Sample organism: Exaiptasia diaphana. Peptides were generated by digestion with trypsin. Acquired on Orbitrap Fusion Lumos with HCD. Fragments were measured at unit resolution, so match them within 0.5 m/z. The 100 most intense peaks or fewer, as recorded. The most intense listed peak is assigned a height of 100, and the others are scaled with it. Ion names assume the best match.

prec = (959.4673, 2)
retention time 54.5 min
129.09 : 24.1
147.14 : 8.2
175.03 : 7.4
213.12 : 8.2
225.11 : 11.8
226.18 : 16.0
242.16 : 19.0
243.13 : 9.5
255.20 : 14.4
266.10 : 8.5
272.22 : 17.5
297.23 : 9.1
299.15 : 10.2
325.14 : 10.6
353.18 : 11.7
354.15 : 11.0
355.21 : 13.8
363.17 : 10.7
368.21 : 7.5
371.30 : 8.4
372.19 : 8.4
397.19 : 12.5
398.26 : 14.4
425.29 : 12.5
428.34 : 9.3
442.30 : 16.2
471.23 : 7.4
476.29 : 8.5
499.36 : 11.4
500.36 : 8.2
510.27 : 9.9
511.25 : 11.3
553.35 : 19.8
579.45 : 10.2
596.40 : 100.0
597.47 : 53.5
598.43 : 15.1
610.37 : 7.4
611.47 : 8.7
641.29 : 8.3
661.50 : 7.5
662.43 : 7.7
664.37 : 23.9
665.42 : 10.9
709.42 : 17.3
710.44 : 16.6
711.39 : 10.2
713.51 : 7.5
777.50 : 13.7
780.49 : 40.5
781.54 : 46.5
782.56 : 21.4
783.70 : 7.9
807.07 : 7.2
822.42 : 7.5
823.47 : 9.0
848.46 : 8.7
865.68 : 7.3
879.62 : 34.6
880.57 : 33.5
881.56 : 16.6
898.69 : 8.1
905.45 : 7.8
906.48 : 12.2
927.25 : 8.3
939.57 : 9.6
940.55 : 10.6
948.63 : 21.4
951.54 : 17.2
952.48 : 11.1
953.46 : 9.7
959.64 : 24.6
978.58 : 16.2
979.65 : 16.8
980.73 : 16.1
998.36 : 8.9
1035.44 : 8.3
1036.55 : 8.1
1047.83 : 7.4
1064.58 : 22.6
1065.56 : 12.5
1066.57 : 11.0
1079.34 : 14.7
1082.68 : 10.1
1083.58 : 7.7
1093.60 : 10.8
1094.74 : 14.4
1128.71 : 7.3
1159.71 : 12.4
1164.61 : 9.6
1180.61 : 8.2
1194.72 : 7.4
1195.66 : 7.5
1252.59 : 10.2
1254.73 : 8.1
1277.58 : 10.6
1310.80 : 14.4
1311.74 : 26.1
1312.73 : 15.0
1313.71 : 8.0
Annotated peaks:
* 147.14 = y1 +K
* 363.17 = y3 +SE
* 476.29 = y4 +I
* 662.43 = y6 +SV
* 777.50 = y7 +D
* 906.48 = y8 +E
* 1035.44 = y9 +E
* 1164.61 = y10 +E
* 1277.58 = y11 +L
* 242.16 = b2 +IQ
* 299.15 = b3 +G
* 641.29 = b6 +NDI
* 129.09 = y1-H2O
* 225.11 = b2-NH3
* 510.27 = b5-H2O
* 511.25 = b5-NH3
* 865.68 = b8-H2O
Potential peptides:
#1 IQGNDILEEEDSVISEK - very likely, 90%
PTMs: none
Mass error: -0.7 ppm
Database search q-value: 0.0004
Protein's organism: Exaiptasia diaphana
Measured neutral mass: 1916.920 Da
Order taken from the database: I1-Q2, N4-I6, S12-V13, S15-E16